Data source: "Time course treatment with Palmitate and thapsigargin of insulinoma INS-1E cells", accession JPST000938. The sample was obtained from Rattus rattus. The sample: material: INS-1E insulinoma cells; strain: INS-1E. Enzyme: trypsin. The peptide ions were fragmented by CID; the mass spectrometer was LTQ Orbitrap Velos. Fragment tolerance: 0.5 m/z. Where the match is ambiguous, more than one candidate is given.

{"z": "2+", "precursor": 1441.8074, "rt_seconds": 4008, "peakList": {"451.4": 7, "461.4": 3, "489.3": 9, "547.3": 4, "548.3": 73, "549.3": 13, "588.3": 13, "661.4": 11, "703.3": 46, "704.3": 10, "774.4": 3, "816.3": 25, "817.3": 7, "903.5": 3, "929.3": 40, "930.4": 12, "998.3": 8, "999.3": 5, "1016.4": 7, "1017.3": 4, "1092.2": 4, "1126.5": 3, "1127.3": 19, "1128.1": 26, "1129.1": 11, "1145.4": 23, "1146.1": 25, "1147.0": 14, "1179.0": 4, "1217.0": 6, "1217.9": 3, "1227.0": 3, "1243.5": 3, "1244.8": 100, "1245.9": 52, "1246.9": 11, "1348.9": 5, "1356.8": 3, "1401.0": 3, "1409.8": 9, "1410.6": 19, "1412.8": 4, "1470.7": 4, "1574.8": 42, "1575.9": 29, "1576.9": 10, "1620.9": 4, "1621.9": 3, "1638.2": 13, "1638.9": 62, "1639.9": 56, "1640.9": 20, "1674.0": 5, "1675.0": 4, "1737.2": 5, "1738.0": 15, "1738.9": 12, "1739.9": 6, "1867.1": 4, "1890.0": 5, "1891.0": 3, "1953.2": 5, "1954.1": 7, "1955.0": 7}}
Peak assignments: 451.4 = y_1 +K[iTRAQ8plex]; 548.3 = y_2 +P; 661.4 = y_3 +L; 774.4 = y_4 +I; 903.5 = y_5 +E; 1412.8 = y_9; 1638.9 = y_11 +PE; 1738.0 = y_12 +V; 1867.1 = y_13 +E; 1954.1 = y_14 +S; 489.3 = b_2 +[iTRAQ8plex]-AL; 588.3 = b_3 +V; 703.3 = b_4 +D; 816.3 = b_5 +I; 929.3 = b_6 +L; 1145.4 = b_8 +SE; 1244.8 = b_9 +V; 1470.7 = b_11 +PE; 1620.9 = y_11-H2O; 461.4 = a_2; 549.3 = y_2 isotope; 704.3 = b_4 isotope; 817.3 = b_5 isotope; 930.4 = b_6 isotope; 1245.9 = b_9 isotope; 1639.9 = y_11 isotope; 1738.9 = y_12 isotope; 1955.0 = y_14 isotope
Interpretation: [iTRAQ8plex]-ALVDILSEVPESM[Oxidation]FQEILPK[iTRAQ8plex]
Probability: 0.99
Monoisotopic mass: 2881.5972 Da | Explained intensity: 64% | Backbone bonds with an ion: 14 of 19 | Neutral mass: 2881.600 Da | Residues whose order the peaks leave open: A1-L2, P10-E11, S12-Q15